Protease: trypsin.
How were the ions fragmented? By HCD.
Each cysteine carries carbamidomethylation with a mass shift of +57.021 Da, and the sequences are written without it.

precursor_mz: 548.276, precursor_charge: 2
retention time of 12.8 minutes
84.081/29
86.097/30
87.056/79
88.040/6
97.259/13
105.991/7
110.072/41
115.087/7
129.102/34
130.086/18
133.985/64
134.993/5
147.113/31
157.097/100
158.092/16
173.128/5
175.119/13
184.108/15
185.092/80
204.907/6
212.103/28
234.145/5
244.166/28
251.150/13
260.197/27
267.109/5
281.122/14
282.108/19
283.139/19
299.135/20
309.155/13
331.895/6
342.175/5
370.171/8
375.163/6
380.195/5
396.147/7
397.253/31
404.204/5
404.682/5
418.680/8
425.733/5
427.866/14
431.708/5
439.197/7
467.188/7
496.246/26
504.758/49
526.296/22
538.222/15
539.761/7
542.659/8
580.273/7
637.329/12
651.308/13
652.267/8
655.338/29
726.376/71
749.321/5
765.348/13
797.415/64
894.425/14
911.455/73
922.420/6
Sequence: SPNAAEEHLK [99%]
Intensity explained: 77%
Stretches of unproven order: none
Fragment assignments: 84.08 -> immonium K-NH3, 86.10 -> immonium L/I, 87.06 -> immonium N, 110.07 -> immonium H, 129.10 -> y1-H2O+, 130.09 -> y1-NH3+, 147.11 -> y1+, 157.10 -> a2+, 184.11 -> internal-PN-CO, 185.09 -> b2+, 212.10 -> internal-PN, 251.15 -> internal-HL, 260.20 -> y2+, 267.11 -> internal-EH, 281.12 -> b3-H2O+, 282.11 -> b3-NH3+, 283.14 -> internal-PNA, 299.14 -> b3+, 342.18 -> a4+, 370.17 -> b4+, 380.20 -> internal-EHL, 396.15 -> internal-EEH, 397.25 -> y3+, 418.68 -> b8++, 467.19 -> internal-AEEH, 496.25 -> y9-NH3++, 504.76 -> y9++, 526.30 -> y4+, 539.76 -> precursor-NH3++, 637.33 -> y5-H2O+, 655.34 -> y5+, 726.38 -> y6+, 797.42 -> y7+, 894.43 -> y8-NH3+, 911.46 -> y8+